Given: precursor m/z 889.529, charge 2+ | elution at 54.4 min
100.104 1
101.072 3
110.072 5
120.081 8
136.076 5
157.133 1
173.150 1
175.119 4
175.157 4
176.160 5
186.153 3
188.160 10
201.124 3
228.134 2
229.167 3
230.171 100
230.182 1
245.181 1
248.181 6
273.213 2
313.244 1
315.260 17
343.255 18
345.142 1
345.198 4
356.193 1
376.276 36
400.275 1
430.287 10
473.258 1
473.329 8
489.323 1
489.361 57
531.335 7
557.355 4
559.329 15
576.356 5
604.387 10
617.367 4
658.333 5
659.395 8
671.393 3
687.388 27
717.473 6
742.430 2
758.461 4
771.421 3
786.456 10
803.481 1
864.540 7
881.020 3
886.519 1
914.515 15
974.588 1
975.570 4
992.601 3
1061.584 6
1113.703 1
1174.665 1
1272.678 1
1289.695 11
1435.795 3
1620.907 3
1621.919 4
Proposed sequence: [TMT6plex]-ISEQVQFLDIK[TMT6plex] (almost certain)
Modified residues: a TMT 6/10/11-plex tag on the N-terminus and a TMT 6/10/11-plex tag on K11; Monoisotopic mass: 1777.0391 Da; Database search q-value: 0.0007; Protein: Antiviral innate immune response effector IFIT1 (Ifit1, Q64282); Residues: 39-49; Taxon: Mus musculus; Observed mass: 1777.043 Da; Order taken from the database: none
Marked peaks: y1 (376.28) | y2 (489.36) | y3 (604.39) | y4 (717.47) | y5 (864.54) | y6 (992.60) | y10 (1435.80) | b1 (343.26) | b2 (430.29) | b3 (559.33) | b4 (687.39) | b5 (786.46) | b6 (914.52) | b7 (1061.58) | b8 (1174.67) | b9 (1289.70) | y6-H2O (974.59) | y6-NH3 (975.57) | b9-NH3 (1272.68) | a1 (315.26) | a3 (531.34) | a4 (659.40) | a5 (758.46) | a6 (886.52) | precursor-NH3++ (881.02) | int(QV) (228.13) | int(SEQ) (345.14) | int(QVQ) (356.19) | imm(Q) (101.07) | imm(F) (120.08) | whole tag (230.17)

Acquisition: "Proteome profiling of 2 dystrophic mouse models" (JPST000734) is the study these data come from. The material is from Mus musculus. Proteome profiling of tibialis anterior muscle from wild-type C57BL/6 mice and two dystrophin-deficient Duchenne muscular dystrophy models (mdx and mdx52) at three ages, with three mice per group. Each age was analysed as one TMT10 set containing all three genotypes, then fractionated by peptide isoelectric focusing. Experimental condition: strain: C57BL/6 background; material: tibialis anterior muscle; health: mixed: healthy and Duchenne muscular dystrophy models; multiplexed genotypes: wild type, mdx, mdx52 (3 mice each); fraction: IEF fraction 41. The peptides result from digestion with trypsin. The fragmentation method was HCD, and the measurements were made on Q Exactive.